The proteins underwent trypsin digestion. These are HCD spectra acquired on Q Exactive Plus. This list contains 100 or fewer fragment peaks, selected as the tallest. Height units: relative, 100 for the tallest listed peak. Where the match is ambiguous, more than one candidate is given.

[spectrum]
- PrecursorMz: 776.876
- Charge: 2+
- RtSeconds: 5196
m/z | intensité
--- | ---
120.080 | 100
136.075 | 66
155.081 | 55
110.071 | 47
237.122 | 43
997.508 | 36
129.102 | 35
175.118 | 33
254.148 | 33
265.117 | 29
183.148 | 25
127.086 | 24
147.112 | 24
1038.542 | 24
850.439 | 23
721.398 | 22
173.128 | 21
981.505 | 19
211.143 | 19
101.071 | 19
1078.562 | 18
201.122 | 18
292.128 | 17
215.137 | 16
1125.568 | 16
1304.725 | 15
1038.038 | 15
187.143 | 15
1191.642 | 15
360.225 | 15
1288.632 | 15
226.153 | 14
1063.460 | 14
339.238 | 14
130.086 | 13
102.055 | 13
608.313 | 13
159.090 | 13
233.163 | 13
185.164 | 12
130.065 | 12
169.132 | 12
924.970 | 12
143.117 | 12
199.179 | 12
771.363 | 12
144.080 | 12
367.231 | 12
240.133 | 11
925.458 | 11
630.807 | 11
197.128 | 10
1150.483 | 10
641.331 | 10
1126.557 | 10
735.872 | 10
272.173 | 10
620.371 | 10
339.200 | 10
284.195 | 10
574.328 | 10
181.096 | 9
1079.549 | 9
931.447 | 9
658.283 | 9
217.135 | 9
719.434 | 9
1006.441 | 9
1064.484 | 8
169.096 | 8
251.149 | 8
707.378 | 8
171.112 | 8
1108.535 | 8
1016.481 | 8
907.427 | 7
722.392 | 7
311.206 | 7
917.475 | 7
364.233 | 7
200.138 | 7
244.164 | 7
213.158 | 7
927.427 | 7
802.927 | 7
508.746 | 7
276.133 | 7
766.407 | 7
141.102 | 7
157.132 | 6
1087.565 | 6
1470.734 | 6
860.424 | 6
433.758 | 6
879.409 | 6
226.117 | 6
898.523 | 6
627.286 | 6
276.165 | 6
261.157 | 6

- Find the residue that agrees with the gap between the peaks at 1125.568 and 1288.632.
  A gap of 163.064 fits tyrosine (Y), residue mass 163.063.

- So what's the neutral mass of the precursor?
  1551.737 Da, i.e. (m/z − 1.00728) × 2.

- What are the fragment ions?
  175.118 -> y1 +R; 574.328 -> y5; 721.398 -> y6 +F; 850.439 -> y7 +E; 997.508 -> y8 +F; 1125.568 -> y9 +Q; 1288.632 -> y10 +Y; 265.117 -> b2 +TY; 1108.535 -> y9-NH3; 237.122 -> a2; 101.071 -> imm. Q; 102.055 -> imm. E; 120.080 -> imm. F; 136.075 -> imm. Y

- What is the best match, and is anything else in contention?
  {"TYYQFEFTVQAR": "99%"}